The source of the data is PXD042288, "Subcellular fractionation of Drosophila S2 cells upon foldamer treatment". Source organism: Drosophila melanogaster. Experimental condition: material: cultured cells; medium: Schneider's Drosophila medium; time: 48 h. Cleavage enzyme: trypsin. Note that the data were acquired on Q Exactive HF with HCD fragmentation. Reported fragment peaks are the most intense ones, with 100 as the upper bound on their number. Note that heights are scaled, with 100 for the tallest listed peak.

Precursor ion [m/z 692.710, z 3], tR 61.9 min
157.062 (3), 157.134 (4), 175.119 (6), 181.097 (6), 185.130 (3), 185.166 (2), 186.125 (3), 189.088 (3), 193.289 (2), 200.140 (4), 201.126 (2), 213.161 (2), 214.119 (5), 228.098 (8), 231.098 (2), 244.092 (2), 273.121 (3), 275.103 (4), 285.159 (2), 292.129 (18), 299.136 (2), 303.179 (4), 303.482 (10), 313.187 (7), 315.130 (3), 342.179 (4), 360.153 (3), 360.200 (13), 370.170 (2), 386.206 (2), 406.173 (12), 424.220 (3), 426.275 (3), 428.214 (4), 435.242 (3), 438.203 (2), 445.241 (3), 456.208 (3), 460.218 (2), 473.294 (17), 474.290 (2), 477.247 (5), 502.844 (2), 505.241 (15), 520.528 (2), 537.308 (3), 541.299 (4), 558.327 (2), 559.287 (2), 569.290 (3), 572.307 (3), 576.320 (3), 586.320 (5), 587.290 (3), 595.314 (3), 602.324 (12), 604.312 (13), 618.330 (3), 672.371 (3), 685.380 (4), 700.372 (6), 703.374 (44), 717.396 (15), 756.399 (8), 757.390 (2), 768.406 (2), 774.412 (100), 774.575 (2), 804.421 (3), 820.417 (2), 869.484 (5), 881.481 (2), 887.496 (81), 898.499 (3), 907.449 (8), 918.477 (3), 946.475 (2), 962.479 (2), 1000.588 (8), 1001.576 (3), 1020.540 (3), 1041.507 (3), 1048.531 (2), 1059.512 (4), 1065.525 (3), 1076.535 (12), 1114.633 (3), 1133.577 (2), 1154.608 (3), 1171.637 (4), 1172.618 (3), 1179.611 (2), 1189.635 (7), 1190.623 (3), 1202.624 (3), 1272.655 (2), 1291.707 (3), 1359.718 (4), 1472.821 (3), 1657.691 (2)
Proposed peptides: {"YQNVVISTGNIIATELGQR": "very high"}
PTMs: none | Chemical formula: C90H150N26O30 | Calculated monoisotopic mass: 2075.1011 Da | Explained intensity: 74% | Cleavages seen: 16 of 18 | Protein: GCS light chain (Gclm, Q9VCW6) | Location: 9-27 | Neutral mass: 2075.108 Da
Fragment assignments: 774.412 = y(7), 887.496 = y(8), 703.374 = y(6), 292.129 = b(2), 505.241 = b(4), 717.396 = b(6), 604.312 = b(5), 360.200 = y(3), 406.173 = b(3), 602.324 = y(5), 1076.535 = b(10), 1000.588 = y(9), 756.399 = y(7)-H2O, 1189.635 = b(11), 313.187 = internal NVV, 175.119 = y(1), 700.372 = b(6)-NH3, 477.247 = a(4), 869.484 = y(8)-H2O, 214.119 = internal NV, 586.320 = y(11)++, 1359.718 = y(13), 1171.637 = y(11), 275.103 = b(2)-NH3, 157.134 = internal IA-CO, 1059.512 = b(10)-NH3, 342.179 = internal QNV, 303.179 = y(2), 428.214 = internal ELGQ, 804.421 = b(7), 185.130 = internal IA, 1114.633 = y(10), 360.153 = internal STGN, 186.125 = internal NV-CO, 426.275 = internal NVVI, 273.121 = internal TGN, 1472.821 = y(14), 1154.608 = y(11)-NH3, 189.088 = internal ST, 435.242 = y(8)-H2O++, 587.290 = b(5)-NH3, 757.390 = y(7)-NH3, 962.479 = b(9), 386.206 = internal TGNI, 285.159 = internal GNI, 231.098 = internal TE, 185.166 = internal VI-CO, 213.161 = internal VI